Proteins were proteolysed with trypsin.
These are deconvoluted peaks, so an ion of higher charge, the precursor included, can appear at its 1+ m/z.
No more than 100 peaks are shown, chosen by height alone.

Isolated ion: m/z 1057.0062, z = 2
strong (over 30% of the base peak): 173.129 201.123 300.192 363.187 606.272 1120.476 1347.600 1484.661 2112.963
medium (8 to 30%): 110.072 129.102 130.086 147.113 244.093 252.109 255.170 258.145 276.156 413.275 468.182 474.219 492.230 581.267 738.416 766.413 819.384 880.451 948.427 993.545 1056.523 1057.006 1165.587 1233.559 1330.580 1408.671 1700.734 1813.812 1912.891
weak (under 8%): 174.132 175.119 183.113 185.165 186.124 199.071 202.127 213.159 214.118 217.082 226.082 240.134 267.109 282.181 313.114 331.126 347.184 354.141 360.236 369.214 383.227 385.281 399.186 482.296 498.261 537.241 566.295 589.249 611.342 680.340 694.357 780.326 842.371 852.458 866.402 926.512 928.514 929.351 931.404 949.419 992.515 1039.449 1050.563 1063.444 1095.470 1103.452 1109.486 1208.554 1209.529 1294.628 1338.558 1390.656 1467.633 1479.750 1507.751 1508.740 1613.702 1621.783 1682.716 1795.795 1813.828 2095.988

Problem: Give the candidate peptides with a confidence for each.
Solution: TVVLSEHNLGDENVNESEK
ID confidence: 0.99

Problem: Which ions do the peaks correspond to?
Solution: [(110.072, "Imm-H"), (129.102, "y1-H2O"), (130.086, "y1-NH3"), (147.113, "y1"), (173.129, "a2"), (174.132, "a2 isotope"), (183.113, "b2-H2O"), (185.165, "int(VL-CO)"), (186.124, "int(NV-CO)"), (199.071, "int(SE-H2O)"), (201.123, "b2"), (202.127, "b2 isotope"), (213.159, "int(VL)"), (214.118, "int(NV)"), (217.082, "int(SE)"), (226.082, "int(EN-H2O)"), (244.093, "int(EN)"), (252.109, "int(HN)"), (258.145, "y2-H2O"), (267.109, "int(EH)"), (276.156, "y2"), (282.181, "b3-H2O"), (300.192, "b3"), (313.114, "int(NES-H2O)"), (331.126, "int(NES)"), (354.141, "int(SEH)"), (363.187, "y3"), (385.281, "a4"), (413.275, "b4"), (468.182, "int(SEHN)"), (474.219, "y4-H2O"), (482.296, "b5-H2O"), (492.230, "y4"), (589.249, "y5-NH3"), (606.272, "y5"), (611.342, "b6-H2O"), (738.416, "a7"), (766.413, "b7"), (819.384, "y7"), (852.458, "a8"), (880.451, "b8"), (931.404, "y8-NH3"), (948.427, "y8"), (949.419, "y8 isotope"), (993.545, "b9"), (1050.563, "b10"), (1057.006, "parent(2+)"), (1063.444, "y9"), (1103.452, "y10-NH3"), (1120.476, "y10"), (1165.587, "b11"), (1233.559, "y11"), (1294.628, "b12"), (1330.580, "y12-NH3"), (1347.600, "y12"), (1390.656, "b13-H2O"), (1408.671, "b13"), (1467.633, "y13-NH3"), (1479.750, "a14"), (1484.661, "y13"), (1507.751, "b14"), (1508.740, "b14 isotope"), (1613.702, "y14"), (1621.783, "b15"), (1682.716, "y15-H2O"), (1700.734, "y15"), (1795.795, "y16-H2O"), (1813.812, "y16"), (1912.891, "y17")]